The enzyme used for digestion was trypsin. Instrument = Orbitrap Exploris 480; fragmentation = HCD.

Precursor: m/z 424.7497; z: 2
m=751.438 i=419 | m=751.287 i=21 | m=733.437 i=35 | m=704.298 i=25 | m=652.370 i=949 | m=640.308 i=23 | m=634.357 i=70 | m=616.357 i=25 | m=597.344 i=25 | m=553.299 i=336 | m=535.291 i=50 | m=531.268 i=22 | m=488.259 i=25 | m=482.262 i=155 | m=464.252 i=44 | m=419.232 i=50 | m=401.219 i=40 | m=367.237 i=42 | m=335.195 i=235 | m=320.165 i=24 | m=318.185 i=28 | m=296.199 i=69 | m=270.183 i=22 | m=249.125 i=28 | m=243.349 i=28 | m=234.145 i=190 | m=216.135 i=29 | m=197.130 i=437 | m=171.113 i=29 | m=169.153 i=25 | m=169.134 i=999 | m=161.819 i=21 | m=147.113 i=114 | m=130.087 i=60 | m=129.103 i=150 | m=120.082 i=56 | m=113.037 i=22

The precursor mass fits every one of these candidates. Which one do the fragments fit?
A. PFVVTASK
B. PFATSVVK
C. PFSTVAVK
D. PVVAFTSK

D, sequence PVVAFTSK. Matching the b and y ions to the spectrum gives 3 for A, 2 for B, 2 for C and 10 for D.

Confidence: high, 99%
Labelled peaks: a(2) 169.134, y(6) 652.370, b(2) 197.130, y(7) 751.438, y(5) 553.299, y(3) 335.195, y(2) 234.145, y(4) 482.262, y(1)-H2O 129.103, y(1) 147.113, y(6)-H2O 634.357, b(3) 296.199, y(1)-NH3 130.087, immonium F 120.082, VAFT internal 419.232, y(5)-H2O 535.291, y(4)-H2O 464.252, b(4) 367.237, VA internal 171.113, y(2)-H2O 216.135, FT internal 249.125, VAF internal 318.185, b(6)-H2O 597.344, VVA internal 270.183